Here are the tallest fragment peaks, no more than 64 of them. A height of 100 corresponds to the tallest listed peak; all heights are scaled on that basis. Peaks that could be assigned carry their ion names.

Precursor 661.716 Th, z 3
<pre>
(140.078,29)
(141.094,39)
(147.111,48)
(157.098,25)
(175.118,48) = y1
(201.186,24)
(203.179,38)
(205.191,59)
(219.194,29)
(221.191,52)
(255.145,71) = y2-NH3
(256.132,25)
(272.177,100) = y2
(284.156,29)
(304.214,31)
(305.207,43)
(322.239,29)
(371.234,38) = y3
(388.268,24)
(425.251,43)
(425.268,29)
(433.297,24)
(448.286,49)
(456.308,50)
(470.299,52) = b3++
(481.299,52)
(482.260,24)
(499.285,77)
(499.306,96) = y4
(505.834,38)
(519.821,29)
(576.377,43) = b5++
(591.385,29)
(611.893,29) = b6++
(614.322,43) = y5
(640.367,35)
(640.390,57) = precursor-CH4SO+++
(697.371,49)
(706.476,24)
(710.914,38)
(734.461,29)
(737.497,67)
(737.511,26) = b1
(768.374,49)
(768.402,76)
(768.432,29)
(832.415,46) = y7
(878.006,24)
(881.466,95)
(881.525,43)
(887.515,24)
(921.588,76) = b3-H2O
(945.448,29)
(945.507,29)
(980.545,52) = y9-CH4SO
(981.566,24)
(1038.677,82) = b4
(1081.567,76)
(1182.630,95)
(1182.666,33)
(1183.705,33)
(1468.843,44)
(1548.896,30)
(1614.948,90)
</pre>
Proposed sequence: [+304.2054]-K[+304.2054]TTVLAM[+15.9949]DQVPR (confident)
Formula: C72[13C]14H151N23[15N]2O25S | Monoisotopic mass: 1982.1444 Da | Share of listed intensity explained: 30% | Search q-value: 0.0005 | Protein's organism: Felis catus | Order taken from the database: none

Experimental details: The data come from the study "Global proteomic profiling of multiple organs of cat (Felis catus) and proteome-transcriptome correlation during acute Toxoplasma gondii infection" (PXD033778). The material is from Felis catus. The sample: time: 7 days post-infection. Protease for the digest: trypsin. Spectra were acquired on TripleTOF 5600.